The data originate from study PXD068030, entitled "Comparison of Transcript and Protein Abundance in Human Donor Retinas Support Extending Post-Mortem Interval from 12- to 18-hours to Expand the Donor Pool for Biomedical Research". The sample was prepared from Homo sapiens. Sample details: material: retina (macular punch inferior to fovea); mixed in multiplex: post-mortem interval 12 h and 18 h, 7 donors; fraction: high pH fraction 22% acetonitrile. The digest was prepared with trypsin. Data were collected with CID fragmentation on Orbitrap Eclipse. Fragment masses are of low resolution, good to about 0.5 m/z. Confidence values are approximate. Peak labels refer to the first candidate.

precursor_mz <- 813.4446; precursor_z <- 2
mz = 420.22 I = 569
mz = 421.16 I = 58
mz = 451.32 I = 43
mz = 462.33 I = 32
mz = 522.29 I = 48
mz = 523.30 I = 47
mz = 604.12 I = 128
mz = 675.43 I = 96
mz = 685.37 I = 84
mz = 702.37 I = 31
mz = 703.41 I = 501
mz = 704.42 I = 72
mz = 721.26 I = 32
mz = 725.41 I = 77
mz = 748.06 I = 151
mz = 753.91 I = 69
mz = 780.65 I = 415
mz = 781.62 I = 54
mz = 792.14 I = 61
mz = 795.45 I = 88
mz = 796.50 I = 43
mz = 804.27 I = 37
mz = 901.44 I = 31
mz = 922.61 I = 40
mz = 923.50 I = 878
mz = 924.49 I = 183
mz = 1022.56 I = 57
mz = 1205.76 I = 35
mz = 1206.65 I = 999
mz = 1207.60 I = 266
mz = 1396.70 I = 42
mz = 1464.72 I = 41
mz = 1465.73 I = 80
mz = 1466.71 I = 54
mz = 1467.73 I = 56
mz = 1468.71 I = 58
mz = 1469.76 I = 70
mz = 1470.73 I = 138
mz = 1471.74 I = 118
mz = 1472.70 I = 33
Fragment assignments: b1 420.22, b1 M+1 421.16, y1 451.32, y6++ 462.33, y9++ 604.12, a4 675.43, b4-H2O 685.37, b4 703.41, b4 M+1 704.42, y4 725.41, b6 901.44, y6 923.50, y6 M+1 924.49, y7 1022.56, y9 1206.65, y9 M+1 1207.60
ID: (tmtpro)-DPSVPTGGC(cam)K(tmtpro) [99%]
Chemical formula: C57[13C]14H118N14[15N]4O22S | Calculated mass: 1624.8740 Da | Intensity explained: 69% | Backbone bonds with an ion: 5 of 9 | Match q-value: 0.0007 | Protein match: Aldehyde dehydrogenase family 16 member A1 (ALDH16A1, Q8IZ83) | Position in protein: 459-468 | Species: Homo sapiens | Precursor neutral mass: 1624.875 Da | Order not shown by the fragments: P2-S3, P5-T6, G7-C9